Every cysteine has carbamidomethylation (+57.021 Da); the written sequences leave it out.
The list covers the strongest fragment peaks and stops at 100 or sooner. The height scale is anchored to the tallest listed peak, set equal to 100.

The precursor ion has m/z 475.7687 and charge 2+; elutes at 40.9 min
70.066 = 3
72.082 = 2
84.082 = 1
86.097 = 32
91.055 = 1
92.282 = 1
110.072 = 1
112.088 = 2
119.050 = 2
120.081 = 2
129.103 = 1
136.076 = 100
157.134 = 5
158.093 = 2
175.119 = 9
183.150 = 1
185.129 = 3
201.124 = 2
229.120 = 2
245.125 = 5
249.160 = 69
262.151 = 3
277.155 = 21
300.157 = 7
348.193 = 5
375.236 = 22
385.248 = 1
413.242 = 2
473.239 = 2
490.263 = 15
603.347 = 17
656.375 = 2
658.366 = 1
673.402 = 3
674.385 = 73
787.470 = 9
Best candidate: YLALDISR
Assignment confidence: 99%
Matched intensity: 95%
Cleavages seen: 7 of 7
Protein's organism: Gibberella zeae
Measured neutral mass: 949.523 Da
Residues the ladder does not order: none
Ion assignments:
- imm Y, 136.08
- y6, 674.39
- a2, 249.16
- imm L/I, 86.10
- y3, 375.24
- b2, 277.16
- y5, 603.35
- y4, 490.26
- y7, 787.47
- y1, 175.12
- int(ALD), 300.16
- int(LA-CO), 157.13
- y2-NH3, 245.13
- b3, 348.19
- int(LA), 185.13
- y2, 262.15
- int(IS), 201.12
- y1-NH3, 158.09
- int(LALD), 413.24
- y4-NH3, 473.24
- y6-H2O, 656.38
- int(LD), 229.12
- imm R-NH3, 112.09

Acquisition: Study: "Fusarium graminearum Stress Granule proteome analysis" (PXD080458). Taxon: Fusarium graminearum. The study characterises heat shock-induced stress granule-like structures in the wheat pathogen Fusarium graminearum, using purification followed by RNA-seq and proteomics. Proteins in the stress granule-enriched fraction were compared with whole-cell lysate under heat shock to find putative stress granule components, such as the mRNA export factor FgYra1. The sample: extract: stress granule-enriched fraction. The protease used was trypsin. Spectrometer: Q Exactive.